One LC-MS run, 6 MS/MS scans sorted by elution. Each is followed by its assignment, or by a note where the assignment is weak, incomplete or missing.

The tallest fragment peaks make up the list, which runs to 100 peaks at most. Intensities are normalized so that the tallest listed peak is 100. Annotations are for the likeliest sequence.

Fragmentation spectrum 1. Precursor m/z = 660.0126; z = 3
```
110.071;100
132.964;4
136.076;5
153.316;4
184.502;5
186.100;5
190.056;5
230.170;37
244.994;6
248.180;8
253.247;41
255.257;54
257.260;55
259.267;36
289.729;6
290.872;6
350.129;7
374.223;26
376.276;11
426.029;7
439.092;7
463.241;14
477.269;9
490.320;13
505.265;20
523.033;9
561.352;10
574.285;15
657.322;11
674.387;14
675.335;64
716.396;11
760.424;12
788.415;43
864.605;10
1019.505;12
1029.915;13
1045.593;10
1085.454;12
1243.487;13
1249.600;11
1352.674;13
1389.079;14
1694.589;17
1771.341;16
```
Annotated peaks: 110.071 (immonium H), 675.335 (b5), 788.415 (b6), 230.170 (intact tag), 374.223 (b2), 505.265 (b3), 574.285 (b4), 463.241 (b7 2+), 490.320 (y2), 760.424 (a6), 657.322 (b5-H2O), 376.276 (y1), 561.352 (y3), 477.269 (a3), 136.076 (immonium Y)
Leading candidate: (+229.16)-GSMS(-18.01)TIHYNTNANK(+229.16), medium; or (+229.16)-GSMST(-18.01)IHYNTNANK(+229.16), very low
These differ only in where the modification sits.
Taxon: Pisum sativum

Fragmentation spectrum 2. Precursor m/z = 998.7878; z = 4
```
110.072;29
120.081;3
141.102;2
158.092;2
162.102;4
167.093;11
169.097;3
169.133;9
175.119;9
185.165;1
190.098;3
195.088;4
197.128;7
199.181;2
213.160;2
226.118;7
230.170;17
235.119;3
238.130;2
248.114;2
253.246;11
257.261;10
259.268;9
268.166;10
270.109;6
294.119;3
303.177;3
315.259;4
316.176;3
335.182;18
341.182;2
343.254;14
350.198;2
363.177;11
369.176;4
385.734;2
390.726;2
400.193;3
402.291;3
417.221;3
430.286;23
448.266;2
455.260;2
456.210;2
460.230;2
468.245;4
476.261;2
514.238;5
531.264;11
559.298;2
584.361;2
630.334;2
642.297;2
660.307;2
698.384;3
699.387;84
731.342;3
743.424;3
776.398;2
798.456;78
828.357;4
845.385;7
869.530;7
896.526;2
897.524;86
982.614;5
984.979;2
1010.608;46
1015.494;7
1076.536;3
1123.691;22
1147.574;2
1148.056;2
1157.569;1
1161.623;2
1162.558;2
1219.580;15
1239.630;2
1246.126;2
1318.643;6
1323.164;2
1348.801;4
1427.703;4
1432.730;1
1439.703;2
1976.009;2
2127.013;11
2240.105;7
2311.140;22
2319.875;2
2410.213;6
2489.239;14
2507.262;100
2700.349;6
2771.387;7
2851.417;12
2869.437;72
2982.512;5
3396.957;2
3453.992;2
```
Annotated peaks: no ion series assigned
Leading candidate: unidentified

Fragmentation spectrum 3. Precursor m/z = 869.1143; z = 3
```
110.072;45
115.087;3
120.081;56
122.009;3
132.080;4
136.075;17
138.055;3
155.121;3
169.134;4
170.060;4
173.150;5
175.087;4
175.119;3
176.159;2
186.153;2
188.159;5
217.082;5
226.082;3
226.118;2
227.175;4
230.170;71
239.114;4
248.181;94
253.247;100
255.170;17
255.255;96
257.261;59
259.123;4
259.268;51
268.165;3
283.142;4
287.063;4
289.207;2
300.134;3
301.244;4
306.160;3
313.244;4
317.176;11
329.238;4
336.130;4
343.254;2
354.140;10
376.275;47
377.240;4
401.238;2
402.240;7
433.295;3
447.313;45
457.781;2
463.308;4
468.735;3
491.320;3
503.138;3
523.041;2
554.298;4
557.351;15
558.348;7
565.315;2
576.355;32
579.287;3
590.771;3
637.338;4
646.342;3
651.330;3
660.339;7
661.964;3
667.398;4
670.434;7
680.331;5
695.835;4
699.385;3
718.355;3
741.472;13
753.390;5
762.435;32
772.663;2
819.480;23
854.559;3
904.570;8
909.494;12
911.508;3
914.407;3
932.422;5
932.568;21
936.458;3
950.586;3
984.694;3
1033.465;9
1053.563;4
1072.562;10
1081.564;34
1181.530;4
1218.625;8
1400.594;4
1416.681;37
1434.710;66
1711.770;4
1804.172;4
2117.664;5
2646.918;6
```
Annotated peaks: 230.170 (intact tag), 120.081 (immonium F), 376.275 (y1), 110.072 (immonium H), 447.313 (y2), 1416.681 (b10-H2O), 1081.564 (b7), 762.435 (y4), 576.355 (y3), 819.480 (b5), 932.568 (b6), 136.075 (immonium Y), 354.140 (internal HTD), 1072.562 (y6), 904.570 (a6), 1218.625 (b8), 660.339 (b9 2+), 558.348 (y3-H2O), 336.130 (internal HTD-H2O), 1053.563 (a7), 503.138 (internal C[+45.9877]HTD), 651.330 (b9-H2O 2+), 343.254 (b1)
Leading candidate: [+229.1629]-ILFTS[+27.9949]LC[+45.9877]HTDVYFWEAK[+229.1629], very low; or [+229.1629]-ILFT[+27.9949]SLC[+45.9877]HTDVYFWEAK[+229.1629], very low
These differ only in where the modification sits.

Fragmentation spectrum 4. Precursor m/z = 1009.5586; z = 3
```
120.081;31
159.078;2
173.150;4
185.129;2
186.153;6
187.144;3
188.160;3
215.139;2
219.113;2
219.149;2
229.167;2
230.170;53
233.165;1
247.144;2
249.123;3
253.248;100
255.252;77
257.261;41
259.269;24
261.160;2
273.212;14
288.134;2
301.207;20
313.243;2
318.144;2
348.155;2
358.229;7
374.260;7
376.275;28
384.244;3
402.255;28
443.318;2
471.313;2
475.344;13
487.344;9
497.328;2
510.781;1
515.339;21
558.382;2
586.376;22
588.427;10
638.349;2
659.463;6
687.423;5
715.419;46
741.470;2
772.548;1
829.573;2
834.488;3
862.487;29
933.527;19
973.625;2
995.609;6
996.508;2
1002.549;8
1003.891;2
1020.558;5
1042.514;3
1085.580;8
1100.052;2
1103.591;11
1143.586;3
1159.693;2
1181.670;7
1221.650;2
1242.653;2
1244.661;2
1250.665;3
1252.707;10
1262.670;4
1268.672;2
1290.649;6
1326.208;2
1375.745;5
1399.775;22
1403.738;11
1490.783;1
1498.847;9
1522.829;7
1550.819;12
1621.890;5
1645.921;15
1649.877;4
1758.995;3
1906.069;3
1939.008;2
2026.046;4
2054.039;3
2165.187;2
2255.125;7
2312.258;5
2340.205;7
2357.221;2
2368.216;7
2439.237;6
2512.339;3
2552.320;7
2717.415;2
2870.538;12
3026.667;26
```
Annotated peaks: 230.170 (intact tag), 715.419 (b5), 120.081 (immonium F), 862.487 (b6), 402.255 (b2), 376.275 (y1), 3026.667 (parent), 1399.775 (y12), 586.376 (b4), 515.339 (b3), 301.207 (b1), 933.527 (b7), 1645.921 (y14), 273.212 (a1), 475.344 (y2), 1103.591 (b9-H2O), 1252.707 (y11), 588.427 (y3), 1498.847 (y13), 487.344 (a3), 1002.549 (b8-H2O), 2368.216 (b21), 2340.205 (a21), 374.260 (a2), 1181.670 (y10), 2255.125 (b20), 2552.320 (b23), 2439.237 (b22), 659.463 (y4), 2312.258 (y20), 687.423 (a5), 1020.558 (b8), 2026.046 (a17), 2054.039 (b17), 1906.069 (y16), 2512.339 (y22), 834.488 (a6), 384.244 (b2-H2O), 1250.665 (b10-H2O), 249.123 (internal TF), 1758.995 (y15), 187.144 (internal TL-CO), 829.573 (y6), 2165.187 (y19), 558.382 (a4), 973.625 (y8), 261.160 (internal FI), 185.129 (internal LA), 1268.672 (b10), 497.328 (b3-H2O), 219.113 (internal FA), 215.139 (internal TL), 348.155 (internal AEF), 159.078 (internal AS), 1003.891 (parent-NH3 3+), 219.149 (internal FV-CO), 247.144 (internal FV), 233.165 (internal FI-CO), 772.548 (y5)
Leading candidate: (+229.16)-ATLAEFASTFIFVFAGEGSGLALVK(+229.16) plus a sodium ion in place of a proton (+21.982 Da), site not determined, fairly high
Taxon: Pisum sativum

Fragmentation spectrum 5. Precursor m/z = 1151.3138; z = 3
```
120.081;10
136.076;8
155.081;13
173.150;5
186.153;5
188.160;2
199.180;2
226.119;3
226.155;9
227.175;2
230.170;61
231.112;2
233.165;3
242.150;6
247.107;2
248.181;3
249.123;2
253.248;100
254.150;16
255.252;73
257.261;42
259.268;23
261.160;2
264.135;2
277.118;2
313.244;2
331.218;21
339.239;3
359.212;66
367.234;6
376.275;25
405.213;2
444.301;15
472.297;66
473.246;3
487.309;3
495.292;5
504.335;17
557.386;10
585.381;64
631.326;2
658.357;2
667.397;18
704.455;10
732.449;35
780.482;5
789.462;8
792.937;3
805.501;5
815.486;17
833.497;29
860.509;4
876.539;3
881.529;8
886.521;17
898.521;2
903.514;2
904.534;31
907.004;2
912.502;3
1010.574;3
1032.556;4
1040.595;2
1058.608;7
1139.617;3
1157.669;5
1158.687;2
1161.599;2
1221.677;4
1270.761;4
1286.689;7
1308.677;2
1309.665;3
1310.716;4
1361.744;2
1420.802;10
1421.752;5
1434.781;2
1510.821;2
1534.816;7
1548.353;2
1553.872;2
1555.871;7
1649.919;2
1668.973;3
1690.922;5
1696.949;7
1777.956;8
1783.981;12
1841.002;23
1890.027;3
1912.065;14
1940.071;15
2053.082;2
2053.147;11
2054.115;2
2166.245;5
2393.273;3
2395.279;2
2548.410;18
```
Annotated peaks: no ion series assigned
Leading candidate: no confident match

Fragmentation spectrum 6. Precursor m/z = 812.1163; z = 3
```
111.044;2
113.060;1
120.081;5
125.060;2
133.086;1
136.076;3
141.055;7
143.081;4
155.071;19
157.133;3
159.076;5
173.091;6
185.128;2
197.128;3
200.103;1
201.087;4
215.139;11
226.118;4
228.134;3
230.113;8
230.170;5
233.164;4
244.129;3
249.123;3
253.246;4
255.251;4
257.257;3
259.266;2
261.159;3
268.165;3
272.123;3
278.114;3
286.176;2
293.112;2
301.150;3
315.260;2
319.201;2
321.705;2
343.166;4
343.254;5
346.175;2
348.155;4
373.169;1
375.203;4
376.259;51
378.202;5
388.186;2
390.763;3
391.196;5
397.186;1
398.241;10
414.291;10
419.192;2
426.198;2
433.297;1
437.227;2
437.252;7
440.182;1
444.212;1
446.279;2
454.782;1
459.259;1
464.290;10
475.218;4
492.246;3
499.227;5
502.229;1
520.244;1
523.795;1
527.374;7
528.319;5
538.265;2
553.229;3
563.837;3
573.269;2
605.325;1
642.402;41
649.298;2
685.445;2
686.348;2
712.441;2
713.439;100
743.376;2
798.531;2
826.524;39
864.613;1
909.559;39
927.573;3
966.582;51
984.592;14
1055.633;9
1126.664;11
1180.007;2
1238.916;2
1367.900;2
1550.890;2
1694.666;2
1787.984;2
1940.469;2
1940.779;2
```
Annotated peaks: 713.439 (b5), 966.582 (b8-H2O), 642.402 (b4), 826.524 (b6), 909.559 (b7-H2O), 984.592 (b8), 1126.664 (b10), 215.139 (y2), 414.291 (b2), 1055.633 (b9), 230.113 (internal TGA), 527.374 (b3), 173.091 (internal AT), 120.081 (immonium F), 343.254 (b1), 159.076 (internal TG), 378.202 (y3), 230.170 (intact tag), 391.196 (internal INY), 201.087 (internal AE), 233.164 (internal FI-CO), 375.203 (internal FIN), 348.155 (internal AEF), 226.118 (internal ATA-H2O), 143.081 (internal AA), 475.218 (y4-NH3), 136.076 (immonium Y), 261.159 (internal FI), 927.573 (b7), 244.129 (internal ATA), 268.165 (internal AIT-H2O), 157.133 (internal AI-CO), 197.128 (y2-H2O), 228.134 (internal IN), 301.150 (internal TGAA), 492.246 (y4), 272.123 (internal AAE), 278.114 (internal NY), 185.128 (internal AI), 685.445 (a5), 315.260 (a1), 419.192 (internal AAEF), 798.531 (a6), 538.265 (internal FINY), 286.176 (internal AIT), 373.169 (internal TAAE), 605.325 (y5), 200.103 (internal GAA)
Leading candidate: (+229.16)-IAIDAITGAAIATAAEFINYLT(-18.01), fairly high
Modified residues: a TMT 6/10/11-plex tag on the N-terminus and dehydration on T22
Calculated mass: 2433.3358 Da
Explained intensity: 69%
Taxon: Pisum sativum
Residues whose order the peaks leave open: I11-F17, L21-T22

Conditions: Taxonomy: Lathyrus oleraceus subsp. oleraceus. Recorded for this sample: material: seed protein isolate. Enzymatic digestion was performed using trypsin. Measurements were performed with Q Exactive as the instrument.